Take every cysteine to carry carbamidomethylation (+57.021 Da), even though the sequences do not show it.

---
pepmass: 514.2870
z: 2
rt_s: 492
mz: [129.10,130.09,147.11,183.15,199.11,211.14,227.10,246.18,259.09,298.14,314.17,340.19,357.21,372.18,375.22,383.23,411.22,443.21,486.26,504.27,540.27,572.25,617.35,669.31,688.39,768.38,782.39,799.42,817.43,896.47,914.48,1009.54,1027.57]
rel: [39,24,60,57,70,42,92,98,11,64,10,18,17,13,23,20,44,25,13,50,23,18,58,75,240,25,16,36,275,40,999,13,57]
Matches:
* LPEAIEEVK [99%]
Modifications: none | Chemical formula: C46H78N10O16 | Calculated monoisotopic mass: 1026.5597 Da | Share of listed intensity explained: 98% | Bonds covered: 8 of 8 | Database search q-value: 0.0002 | Order taken from the database: none
Ion assignments: y8 914.48 | y7 817.43 | y6 688.39 | y2 246.18 | PE internal 227.10 | PEAIEE internal 669.31 | PE-CO internal 199.11 | PEA internal 298.14 | y1 147.11 | y5 617.35 | precursor 1027.57 | a2 183.15 | y4 504.27 | b4 411.22 | b2 211.14 | y8-H2O 896.47 | y1-H2O 129.10 | y7-H2O 799.42 | EAIE internal 443.21 | y1-NH3 130.09 | y3 375.22 | PEAIE internal 540.27 | a4 383.23 | b3 340.19 | y3-H2O 357.21 | b7 782.39 | IEE internal 372.18 | y4-H2O 486.26 | EE internal 259.09 | EAI internal 314.17

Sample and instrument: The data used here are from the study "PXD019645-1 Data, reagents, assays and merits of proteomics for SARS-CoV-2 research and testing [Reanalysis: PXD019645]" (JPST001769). Proteolytic enzyme: trypsin. These spectra were measured on Orbitrap Fusion Lumos.